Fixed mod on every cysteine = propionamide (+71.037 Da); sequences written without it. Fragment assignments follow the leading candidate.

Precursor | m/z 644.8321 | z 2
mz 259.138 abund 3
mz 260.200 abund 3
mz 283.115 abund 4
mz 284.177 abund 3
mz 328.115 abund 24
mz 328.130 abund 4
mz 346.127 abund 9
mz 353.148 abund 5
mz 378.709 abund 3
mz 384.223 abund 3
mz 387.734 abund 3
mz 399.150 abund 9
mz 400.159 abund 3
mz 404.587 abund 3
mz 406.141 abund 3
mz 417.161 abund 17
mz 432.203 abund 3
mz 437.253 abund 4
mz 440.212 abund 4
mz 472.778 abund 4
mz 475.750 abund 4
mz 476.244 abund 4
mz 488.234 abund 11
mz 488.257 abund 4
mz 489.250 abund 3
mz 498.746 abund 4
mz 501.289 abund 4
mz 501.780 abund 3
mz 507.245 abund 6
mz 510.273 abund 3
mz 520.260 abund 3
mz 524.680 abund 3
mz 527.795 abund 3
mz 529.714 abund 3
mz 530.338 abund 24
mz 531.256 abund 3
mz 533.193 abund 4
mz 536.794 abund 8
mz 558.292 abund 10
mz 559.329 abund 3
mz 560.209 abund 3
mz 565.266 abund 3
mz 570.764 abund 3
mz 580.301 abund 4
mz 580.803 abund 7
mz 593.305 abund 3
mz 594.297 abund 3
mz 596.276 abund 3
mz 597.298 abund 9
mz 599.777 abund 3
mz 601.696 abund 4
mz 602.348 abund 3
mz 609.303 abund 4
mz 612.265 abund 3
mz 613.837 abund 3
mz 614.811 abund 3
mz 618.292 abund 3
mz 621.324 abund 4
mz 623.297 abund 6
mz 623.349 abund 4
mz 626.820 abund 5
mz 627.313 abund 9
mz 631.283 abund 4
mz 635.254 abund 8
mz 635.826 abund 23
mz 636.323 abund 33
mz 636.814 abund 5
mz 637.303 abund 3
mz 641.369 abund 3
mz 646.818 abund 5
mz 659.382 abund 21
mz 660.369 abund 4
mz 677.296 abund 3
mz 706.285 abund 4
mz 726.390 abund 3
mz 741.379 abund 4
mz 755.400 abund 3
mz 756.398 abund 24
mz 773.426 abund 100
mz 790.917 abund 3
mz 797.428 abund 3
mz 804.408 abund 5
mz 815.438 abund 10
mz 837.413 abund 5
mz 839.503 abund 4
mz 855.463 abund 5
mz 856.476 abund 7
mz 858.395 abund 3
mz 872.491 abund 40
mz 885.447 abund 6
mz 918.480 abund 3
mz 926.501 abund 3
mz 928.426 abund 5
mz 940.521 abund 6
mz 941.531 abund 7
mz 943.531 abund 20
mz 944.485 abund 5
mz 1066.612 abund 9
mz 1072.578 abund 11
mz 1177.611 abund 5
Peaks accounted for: {"530.338": "y4", "659.382": "y5", "773.426": "y6", "872.491": "y7", "943.531": "y8", "1072.578": "y9", "536.794": "y9 2+", "580.301": "y10 2+", "346.127": "b3", "417.161": "b4", "641.369": "y5-H2O", "756.398": "y6-NH3", "378.709": "y6-NH3 2+", "855.463": "y7-NH3", "926.501": "y8-NH3", "527.795": "y9-H2O 2+", "328.115": "b3-H2O", "399.150": "b4-H2O", "612.265": "b6-H2O", "635.826": "prec-H2O 2+", "636.323": "prec-NH3 2+"}
Likeliest peptide: ESEAVNENLRK - 0.99
Mods: none | Error: +6.0 ppm | Bonds covered: 7 of 10 | Species: Homo sapiens | Neutral mass: 1287.650 Da | Cleavage: one end was not made by the enzyme | Order not fixed by the main ion series: N8-K11

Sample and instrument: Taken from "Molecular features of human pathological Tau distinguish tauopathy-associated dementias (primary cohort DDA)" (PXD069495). The biological source of the sample is Homo sapiens. Experimental condition: material: cerebral cortex; clinical group: Alzheimer disease; extract: sarkosyl-insoluble fraction. The enzyme used for digestion was trypsin. What were the spectra measured on? timsTOF Pro.